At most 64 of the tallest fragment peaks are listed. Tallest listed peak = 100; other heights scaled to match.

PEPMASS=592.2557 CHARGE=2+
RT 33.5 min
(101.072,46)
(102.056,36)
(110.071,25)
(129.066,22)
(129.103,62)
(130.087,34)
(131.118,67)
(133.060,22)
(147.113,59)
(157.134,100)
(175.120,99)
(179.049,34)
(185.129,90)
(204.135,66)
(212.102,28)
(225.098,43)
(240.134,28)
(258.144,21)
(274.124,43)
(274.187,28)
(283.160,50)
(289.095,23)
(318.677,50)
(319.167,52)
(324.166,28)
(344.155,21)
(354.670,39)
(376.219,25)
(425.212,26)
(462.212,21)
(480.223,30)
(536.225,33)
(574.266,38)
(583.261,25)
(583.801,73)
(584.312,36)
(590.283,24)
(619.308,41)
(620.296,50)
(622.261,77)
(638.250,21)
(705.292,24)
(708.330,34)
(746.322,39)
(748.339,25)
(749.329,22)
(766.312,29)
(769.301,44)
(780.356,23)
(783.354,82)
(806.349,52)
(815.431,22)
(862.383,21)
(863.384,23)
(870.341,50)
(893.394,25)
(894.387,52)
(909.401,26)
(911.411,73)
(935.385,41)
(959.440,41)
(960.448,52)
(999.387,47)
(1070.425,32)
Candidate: LAETM[+15.9949]SNMDR
Match probability: 0.80
Runners-up: LAETMSNM[+15.9949]DR (prob. 0.20)
From protein: Formin-binding protein 1-like (FNBP1L, A0A8V0ZIW4) | Position in protein: 408-417
Ions assigned for the first candidate: immonium E 102.056; a2 157.134; y1 175.120; b2 185.129; prec-H2O²⁺ 583.261; y5 622.261; y6 769.301; y7-CH4SO 806.349; y7 870.341; b8 894.387; y8-CH4SO 935.385; y8 999.387; y9 1070.425

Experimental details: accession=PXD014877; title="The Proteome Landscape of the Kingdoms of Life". Conditions of this sample: organism: Gallus gallus; fraction: high-pH fraction 7. For digestion, trypsin was used. MS/MS on Q Exactive, fragmentation by HCD.